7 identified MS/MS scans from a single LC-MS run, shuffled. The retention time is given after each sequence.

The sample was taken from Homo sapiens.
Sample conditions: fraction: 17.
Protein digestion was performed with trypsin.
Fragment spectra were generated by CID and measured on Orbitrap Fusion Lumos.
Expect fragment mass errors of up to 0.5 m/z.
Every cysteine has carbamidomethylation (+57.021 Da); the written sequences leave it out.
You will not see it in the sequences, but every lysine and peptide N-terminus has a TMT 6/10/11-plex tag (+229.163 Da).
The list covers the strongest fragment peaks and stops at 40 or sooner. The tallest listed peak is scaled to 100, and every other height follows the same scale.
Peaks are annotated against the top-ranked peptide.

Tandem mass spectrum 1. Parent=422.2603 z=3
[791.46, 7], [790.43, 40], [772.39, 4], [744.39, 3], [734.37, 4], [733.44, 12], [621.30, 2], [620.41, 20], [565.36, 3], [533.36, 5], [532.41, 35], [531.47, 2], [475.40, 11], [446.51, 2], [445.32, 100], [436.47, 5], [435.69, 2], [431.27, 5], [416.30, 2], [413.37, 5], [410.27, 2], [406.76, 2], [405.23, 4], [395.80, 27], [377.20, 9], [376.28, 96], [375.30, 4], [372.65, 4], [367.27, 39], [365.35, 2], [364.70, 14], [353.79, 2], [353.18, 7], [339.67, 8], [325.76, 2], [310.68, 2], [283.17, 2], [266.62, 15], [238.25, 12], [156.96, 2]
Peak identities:
y1 +K: 376.28
y2 +V: 475.40
y2^2: 238.25
y3 +G: 532.41
y3^2: 266.62
b3 +FQD: 620.41
b4 +L: 733.44
b4^2: 367.27
b5 +G: 790.43
b5^2: 395.80
b5-H2O: 772.39
y3 iso1: 533.36
b3 iso1: 621.30
b4 iso1: 734.37
b5 iso1: 791.46
Rank 1: FQDLGVK (almost certain)
Elution time: 76.5 minutes

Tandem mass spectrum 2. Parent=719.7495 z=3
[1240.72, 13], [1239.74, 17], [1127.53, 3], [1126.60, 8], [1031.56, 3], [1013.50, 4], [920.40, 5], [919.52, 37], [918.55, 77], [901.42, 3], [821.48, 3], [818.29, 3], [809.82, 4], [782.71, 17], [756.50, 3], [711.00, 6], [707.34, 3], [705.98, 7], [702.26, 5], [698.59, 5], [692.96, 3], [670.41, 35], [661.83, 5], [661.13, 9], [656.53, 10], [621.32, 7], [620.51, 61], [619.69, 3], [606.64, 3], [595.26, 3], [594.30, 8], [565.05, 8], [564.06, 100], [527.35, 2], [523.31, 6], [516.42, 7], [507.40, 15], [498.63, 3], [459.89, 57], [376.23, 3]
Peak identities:
y1 +K: 376.23
y2 +M(+15.99): 523.31
y3 +A: 594.30
y4 +L: 707.34
y5 +N: 821.48
y6 +P: 918.55
y6^2: 459.89
y7 +I: 1031.56
y7^2: 516.42
b3 +SPL: 527.35
b7: 1013.50
b7^2: 507.40
b8 +L: 1126.60
b8^2: 564.06
b9 +I: 1239.74
b9^2: 620.51
b12^2 +PNL: 782.71
y6-NH3: 901.42
y3 iso1: 595.26
y6 iso1: 919.52
b8 iso1: 1127.53
b9 iso1: 1240.72
Rank 1: SPLTQEQLIPNLAM(+15.99)K (almost certain)
Elution time: 108.7 minutes

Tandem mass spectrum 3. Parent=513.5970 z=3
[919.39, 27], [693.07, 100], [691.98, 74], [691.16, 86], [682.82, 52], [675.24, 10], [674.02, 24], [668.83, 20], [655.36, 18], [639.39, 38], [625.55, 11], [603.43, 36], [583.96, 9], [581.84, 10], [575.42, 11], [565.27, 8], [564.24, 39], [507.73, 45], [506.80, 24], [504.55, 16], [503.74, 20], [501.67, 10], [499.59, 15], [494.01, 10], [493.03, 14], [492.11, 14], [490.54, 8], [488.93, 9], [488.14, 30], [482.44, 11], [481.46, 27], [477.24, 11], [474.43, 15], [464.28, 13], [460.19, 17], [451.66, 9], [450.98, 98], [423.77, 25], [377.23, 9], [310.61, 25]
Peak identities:
y4: 477.24
y5 +S: 564.24
y6 +E: 693.07
y8 +PE: 919.39
y10^2 +SR: 581.84
b1 +F: 377.23
b2 +S: 464.28
b3^2 +R: 310.61
b5^2 +PE: 423.77
b6^2 +E: 488.14
b8^2 +SS: 575.42
b9^2 +Q: 639.39
b10^2 +S: 682.82
b10-H2O^2: 674.02
y8^2 or y4-NH3: 460.19
p-H2O^3: 507.73
y5 iso1: 565.27
Rank 1: FSRPEESSQSR (almost certain)
Elution time: 22.3 minutes

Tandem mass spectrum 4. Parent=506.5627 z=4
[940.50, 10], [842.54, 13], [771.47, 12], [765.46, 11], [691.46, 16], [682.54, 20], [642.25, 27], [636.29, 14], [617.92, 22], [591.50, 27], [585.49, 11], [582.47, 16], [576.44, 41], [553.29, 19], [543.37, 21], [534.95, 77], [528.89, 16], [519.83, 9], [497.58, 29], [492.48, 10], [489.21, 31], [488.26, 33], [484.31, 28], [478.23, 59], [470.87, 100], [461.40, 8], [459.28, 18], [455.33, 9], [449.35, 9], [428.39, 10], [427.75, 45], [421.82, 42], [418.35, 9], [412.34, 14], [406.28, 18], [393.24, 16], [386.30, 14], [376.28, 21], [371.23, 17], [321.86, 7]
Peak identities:
y1 +K: 376.28
y4^2 +NNH: 371.23
y5^2 +L: 427.75
y6^2 +L: 484.31
y7^2 +T: 534.95
y8^2 +L: 591.50
y10^2 +EA: 691.46
y10^3: 461.40
b3 +ISI: 543.37
b4^2 +V: 321.86
b5 +E: 771.47
b6 +A: 842.54
b6^2: 421.82
b7^2 +L: 478.23
b8^2 +T: 528.89
b9^2 +L: 585.49
b8-H2O^2: 519.83
b9-H2O^2: 576.44
b10^2 or b4: 642.25
Rank 1: ISIVEALTLLNNHK (almost certain)
Elution time: 145.2 minutes

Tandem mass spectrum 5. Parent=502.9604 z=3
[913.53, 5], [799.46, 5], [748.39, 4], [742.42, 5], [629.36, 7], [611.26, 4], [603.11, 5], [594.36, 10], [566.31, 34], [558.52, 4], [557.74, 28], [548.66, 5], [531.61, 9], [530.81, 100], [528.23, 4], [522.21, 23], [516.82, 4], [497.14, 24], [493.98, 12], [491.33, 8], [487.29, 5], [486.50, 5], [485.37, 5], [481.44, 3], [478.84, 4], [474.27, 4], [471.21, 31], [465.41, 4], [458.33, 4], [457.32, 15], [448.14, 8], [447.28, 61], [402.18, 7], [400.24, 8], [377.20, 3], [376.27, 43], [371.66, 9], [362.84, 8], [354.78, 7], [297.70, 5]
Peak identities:
y1 +K: 376.27
y2 +A: 447.28
y3 +F: 594.36
y3^2: 297.70
y4^2 +N: 354.78
b2 +IQ: 471.21
b5 +AQE: 799.46
b5^2: 400.24
b6 +N: 913.53
b6^2: 457.32
b7^2 +F: 530.81
b8^2 +A: 566.31
y6-H2O^2: 474.27
b7-H2O^2 or b7-NH3^2: 522.21
b8-H2O^2 or b8-NH3^2: 557.74
p-H2O^3: 497.14
y1 iso1: 377.20
y2 iso1: 448.14
Rank 1: IQAQENFAK (almost certain)
Elution time: 73.2 minutes

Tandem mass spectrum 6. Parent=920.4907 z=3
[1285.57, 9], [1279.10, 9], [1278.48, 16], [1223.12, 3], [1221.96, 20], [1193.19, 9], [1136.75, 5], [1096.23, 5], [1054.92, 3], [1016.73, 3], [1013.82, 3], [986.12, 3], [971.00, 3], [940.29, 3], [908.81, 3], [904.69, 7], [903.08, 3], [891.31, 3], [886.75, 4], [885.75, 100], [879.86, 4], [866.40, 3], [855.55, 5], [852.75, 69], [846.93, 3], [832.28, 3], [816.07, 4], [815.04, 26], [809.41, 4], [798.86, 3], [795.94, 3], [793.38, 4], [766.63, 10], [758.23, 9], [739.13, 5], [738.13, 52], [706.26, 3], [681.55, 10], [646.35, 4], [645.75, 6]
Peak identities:
y12: 1285.57
b8^2: 681.55
b9^2 +I: 738.13
b13^2: 940.29
b16^2 +DDY: 1136.75
b17^2 +L: 1193.19
b18^2 +G: 1221.96
b19^2 +L: 1278.48
b10^2 or y7: 766.63
Rank 1: VDKNDIFAIGSLM(+15.99)DDYLGLVS (almost certain)
Elution time: 154.0 minutes

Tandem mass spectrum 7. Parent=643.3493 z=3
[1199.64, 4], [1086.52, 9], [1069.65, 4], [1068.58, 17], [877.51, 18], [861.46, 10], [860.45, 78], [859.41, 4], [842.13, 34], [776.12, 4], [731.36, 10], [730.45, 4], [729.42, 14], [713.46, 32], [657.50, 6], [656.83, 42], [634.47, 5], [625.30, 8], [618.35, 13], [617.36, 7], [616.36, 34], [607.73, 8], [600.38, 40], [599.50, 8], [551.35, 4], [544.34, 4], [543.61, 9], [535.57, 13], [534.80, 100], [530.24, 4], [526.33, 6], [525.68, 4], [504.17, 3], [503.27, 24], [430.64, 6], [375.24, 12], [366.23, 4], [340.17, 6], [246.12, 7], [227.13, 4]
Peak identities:
y2 +AR: 246.12
y3 +E: 375.24
y4 +Q: 503.27
y5 +L: 616.36
y6 +L: 729.42
y9 +PEL: 1068.58
y9^2: 534.80
y10^2 +E: 599.50
b4: 618.35
b5 +L: 731.36
b5^2: 366.23
b6 +E: 860.45
b8 +PE: 1086.52
b8^2: 543.61
b9 +L: 1199.64
b9^2: 600.38
b10^2 +L: 656.83
b11^2 +L: 713.46
b13^2 +QE: 842.13
b14^2 +A: 877.51
b2-H2O: 340.17
y4 iso1: 504.17
y5 iso1: 617.36
y6 iso1: 730.45
b6 iso1: 861.46
y9 iso1: 1069.65
Rank 1: GAMELEPELLLQEAR (almost certain)
Elution time: 121.6 minutes